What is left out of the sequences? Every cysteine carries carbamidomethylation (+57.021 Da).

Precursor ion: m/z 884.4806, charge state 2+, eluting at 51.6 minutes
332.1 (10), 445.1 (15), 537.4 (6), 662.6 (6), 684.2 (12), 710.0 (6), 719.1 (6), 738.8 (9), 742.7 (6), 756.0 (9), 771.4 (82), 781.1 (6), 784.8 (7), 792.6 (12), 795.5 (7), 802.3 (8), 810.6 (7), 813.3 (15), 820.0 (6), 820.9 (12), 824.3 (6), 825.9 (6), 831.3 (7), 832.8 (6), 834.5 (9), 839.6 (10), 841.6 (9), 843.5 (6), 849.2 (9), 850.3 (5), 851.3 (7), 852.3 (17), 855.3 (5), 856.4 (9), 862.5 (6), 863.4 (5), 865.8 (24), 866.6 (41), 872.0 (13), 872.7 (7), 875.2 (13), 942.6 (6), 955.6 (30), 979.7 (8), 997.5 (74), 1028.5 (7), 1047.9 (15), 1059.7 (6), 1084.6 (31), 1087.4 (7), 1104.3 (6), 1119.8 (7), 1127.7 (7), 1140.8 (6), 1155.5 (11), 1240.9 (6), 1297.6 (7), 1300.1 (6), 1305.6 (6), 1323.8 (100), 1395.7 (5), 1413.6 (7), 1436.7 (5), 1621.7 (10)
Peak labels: 332.1 -> b3; 445.1 -> b4; 662.6 -> y13^2; 684.2 -> b7; 719.1 -> y14^2; 771.4 -> y7; 792.6 -> y15^2; 795.5 -> b8-18; 813.3 -> b8; 856.4 -> a9; 875.2 -> parent-18^2; 955.6 -> y9; 997.5 -> b10; 1084.6 -> y10; 1155.5 -> y11; 1305.6 -> y13-18; 1323.8 -> y13; 1395.7 -> b14; 1436.7 -> y14; 1621.7 -> b16
Possible sequences:
1) LAM(+15.99)LPAAEALPDADLLK: confident, 99%
Mods: oxidation on M3
Molecular formula: C79H134N18O25S
Monoisotopic mass: 1766.9488 Da
Precursor mass error: -1.2 ppm
Backbone bonds with an ion: 9 of 16
From protein: ARM-like helical domain-containing protein (TB927.1.1670, Q4GZ52)
Position in protein: 85-101
Taxon: Trypanosoma brucei
Order not shown by the fragments: L1-A2, P5-A6, A9-L10, P11-D14

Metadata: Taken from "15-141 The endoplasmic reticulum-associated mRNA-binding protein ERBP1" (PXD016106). The sample analysed here came from Trypanosoma brucei. Conditions of this sample: material: bloodstream-form cells, affinity-purified protein complexes; extract: tandem affinity purification eluate. Enzyme used for proteolysis: trypsin. For these measurements the instrument was LTQ Orbitrap and fragmentation was done by CID. Low-resolution MS/MS; allow 0.5 m/z on fragment masses.